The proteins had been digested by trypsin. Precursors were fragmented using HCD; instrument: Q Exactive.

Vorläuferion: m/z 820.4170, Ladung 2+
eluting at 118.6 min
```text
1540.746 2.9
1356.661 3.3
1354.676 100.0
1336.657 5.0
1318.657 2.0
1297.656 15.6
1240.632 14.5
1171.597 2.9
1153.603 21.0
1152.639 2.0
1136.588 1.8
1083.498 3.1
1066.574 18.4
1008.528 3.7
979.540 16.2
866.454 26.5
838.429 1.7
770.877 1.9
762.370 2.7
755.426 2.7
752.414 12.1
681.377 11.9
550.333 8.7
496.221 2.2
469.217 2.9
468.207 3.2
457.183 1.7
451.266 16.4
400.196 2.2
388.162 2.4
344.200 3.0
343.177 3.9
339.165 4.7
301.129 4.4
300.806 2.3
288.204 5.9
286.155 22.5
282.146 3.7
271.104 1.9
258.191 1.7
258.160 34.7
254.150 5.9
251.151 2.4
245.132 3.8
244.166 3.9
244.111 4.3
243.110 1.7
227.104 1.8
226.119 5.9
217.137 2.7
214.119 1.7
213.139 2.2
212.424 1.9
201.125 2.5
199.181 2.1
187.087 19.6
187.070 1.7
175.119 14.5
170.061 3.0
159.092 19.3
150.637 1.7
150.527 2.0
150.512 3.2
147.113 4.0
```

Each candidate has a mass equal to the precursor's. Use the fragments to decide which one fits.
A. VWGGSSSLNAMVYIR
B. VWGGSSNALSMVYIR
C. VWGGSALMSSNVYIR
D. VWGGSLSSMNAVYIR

Select A (VWGGSSSLNAMVYIR). Matched b and y ions per candidate: 18 for A, 15 for B, 14 for C and 14 for D.

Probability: 0.99
Annotated peaks: imm. W at 159.09, y1 at 175.12, int(SL) at 201.13, a2 at 258.16, b2 at 286.16, y2 at 288.20, int(WGG) at 301.13, b3 at 343.18, int(WGGS) at 388.16, b4 at 400.20, y3 at 451.27, b5-H2O at 469.22, y4 at 550.33, y5 at 681.38, y6 at 752.41, y14-NH3 2+ at 762.37, y14 2+ at 770.88, y7 at 866.45, y8 at 979.54, y9 at 1066.57, y10-NH3 at 1136.59, y10 at 1153.60, y11 at 1240.63, y12 at 1297.66, y13-H2O at 1336.66, y13 at 1354.68, y14 at 1540.75